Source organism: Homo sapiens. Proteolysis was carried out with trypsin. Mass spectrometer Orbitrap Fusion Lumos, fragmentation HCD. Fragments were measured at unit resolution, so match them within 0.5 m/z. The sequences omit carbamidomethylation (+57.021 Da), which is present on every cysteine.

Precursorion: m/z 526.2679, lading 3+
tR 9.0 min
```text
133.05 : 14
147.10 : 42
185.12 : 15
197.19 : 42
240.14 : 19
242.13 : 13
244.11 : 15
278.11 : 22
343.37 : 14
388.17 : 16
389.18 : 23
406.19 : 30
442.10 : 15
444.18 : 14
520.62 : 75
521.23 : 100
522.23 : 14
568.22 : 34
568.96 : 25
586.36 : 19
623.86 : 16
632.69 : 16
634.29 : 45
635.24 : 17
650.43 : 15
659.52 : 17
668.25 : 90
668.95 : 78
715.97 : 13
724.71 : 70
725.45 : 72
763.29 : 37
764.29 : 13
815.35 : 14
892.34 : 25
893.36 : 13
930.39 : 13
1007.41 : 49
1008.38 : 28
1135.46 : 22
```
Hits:
  KIAEKDEEIDQMK 99%
Modifications: none
Calculated mass: 1575.7814 Da
Intensity explained: 72%
Cleavages seen: 12 of 12
Protein match: Myosin-1 (MYH1, P12882)
Position in protein: 1579-1591
Organism: Homo sapiens
Fragment matches:
521.23,y4
668.25,y11++
520.62,parent-H2O+++
724.71,y12++
1007.41,y8
634.29,y5
147.10,y1
763.29,y6
568.22,y9++
406.19,y3
1008.38,y8 M+1
892.34,y7
389.18,y3-NH3
1135.46,y9
278.11,y2
586.36,b10++
635.24,y5 M+1
623.86,y10-H2O++
632.69,y10++
388.17,y3-H2O
650.43,b11++
442.10,b4
343.37,b6++
522.23,y4 M+1
764.29,y6 M+1
715.97,b12++ or y12-H2O++
893.36,y7 M+1
242.13,b2